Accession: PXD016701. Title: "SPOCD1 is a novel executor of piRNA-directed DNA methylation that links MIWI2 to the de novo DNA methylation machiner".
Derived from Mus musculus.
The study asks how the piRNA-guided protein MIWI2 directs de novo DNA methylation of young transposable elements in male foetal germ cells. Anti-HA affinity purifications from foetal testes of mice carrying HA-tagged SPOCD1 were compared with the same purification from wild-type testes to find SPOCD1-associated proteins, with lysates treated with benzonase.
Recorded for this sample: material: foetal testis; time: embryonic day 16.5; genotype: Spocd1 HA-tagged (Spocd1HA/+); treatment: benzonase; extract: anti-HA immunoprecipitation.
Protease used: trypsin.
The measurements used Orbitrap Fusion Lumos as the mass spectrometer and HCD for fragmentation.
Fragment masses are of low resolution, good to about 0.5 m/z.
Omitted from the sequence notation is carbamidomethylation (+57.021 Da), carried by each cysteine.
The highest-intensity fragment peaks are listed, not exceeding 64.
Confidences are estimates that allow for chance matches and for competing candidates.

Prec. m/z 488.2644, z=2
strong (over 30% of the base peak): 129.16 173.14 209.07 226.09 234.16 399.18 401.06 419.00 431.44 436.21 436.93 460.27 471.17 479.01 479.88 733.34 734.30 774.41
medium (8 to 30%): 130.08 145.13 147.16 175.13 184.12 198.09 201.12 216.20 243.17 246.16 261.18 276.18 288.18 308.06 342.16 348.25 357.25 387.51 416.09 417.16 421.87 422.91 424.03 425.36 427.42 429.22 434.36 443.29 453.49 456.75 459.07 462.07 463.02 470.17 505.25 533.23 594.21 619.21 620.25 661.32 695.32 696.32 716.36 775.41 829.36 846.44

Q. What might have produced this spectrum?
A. {"NKNNASLSK": "confident, 99%"}

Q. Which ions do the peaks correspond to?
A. 733.34: y7, 129.16: y1-H2O, 471.17: b4, 431.44: y8++, 734.30: y7 isotope, 234.16: y2, 226.09: b2-NH3, 479.01: precursor-H2O++, 147.16: y1, 619.21: y6, 434.36: y4, 243.17: b2, 417.16: y4-NH3, 620.25: y6 isotope, 505.25: y5, 829.36: b8, 716.36: y7-NH3, 357.25: b3

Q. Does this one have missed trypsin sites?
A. The count is 1, after K2.